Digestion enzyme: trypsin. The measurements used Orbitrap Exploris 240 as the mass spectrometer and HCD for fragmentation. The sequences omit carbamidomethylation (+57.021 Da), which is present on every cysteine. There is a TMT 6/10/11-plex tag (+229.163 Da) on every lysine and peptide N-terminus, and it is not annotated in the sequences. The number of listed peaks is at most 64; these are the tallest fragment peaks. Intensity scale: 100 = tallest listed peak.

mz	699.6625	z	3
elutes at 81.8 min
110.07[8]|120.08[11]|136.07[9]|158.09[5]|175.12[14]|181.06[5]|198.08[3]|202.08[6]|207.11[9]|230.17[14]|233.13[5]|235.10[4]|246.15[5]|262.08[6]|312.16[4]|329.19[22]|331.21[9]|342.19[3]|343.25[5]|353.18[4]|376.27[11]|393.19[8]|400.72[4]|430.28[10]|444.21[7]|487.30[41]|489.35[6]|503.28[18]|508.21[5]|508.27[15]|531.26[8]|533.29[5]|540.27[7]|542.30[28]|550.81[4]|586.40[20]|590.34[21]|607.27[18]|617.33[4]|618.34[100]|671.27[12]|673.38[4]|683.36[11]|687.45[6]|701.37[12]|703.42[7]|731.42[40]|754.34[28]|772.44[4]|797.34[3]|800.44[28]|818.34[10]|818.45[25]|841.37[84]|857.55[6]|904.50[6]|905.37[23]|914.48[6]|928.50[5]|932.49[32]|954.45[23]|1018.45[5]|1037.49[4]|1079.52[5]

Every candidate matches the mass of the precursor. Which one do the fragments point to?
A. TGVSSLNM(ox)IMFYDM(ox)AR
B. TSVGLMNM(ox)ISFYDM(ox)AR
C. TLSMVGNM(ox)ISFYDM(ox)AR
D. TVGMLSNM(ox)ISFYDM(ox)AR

The answer is D.

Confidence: 99%
Ion assignments: [(120.08, "immonium F"), (136.07, "immonium Y"), (158.09, "y1-NH3"), (175.12, "y1"), (202.08, "SN internal"), (207.11, "SF-CO internal"), (230.17, "intact tag"), (235.10, "SF internal"), (246.15, "y2"), (262.08, "NM(ox) internal"), (329.19, "y3-CH4SO"), (331.21, "b1"), (393.19, "y3"), (430.28, "b2"), (444.21, "y4-CH4SO"), (487.30, "b3"), (508.21, "y4"), (590.34, "a4"), (607.27, "y5-CH4SO"), (618.34, "b4"), (671.27, "y5"), (703.42, "a5"), (731.42, "b5"), (754.34, "y6-CH4SO"), (800.44, "b6-H2O"), (818.34, "y6"), (818.45, "b6"), (841.37, "y7-CH4SO"), (904.50, "a7"), (905.37, "y7"), (914.48, "b7-H2O"), (932.49, "b7"), (954.45, "y8-CH4SO"), (1018.45, "y8"), (1079.52, "b8")]
Likely also present: LCPTVQLEDICNHQGLTPLK (4+, m/z 699.37): y1 376.27, y2 489.35, b2 503.28, y3 586.40, y4 687.45, b4 701.37, y6 857.55, b6 928.50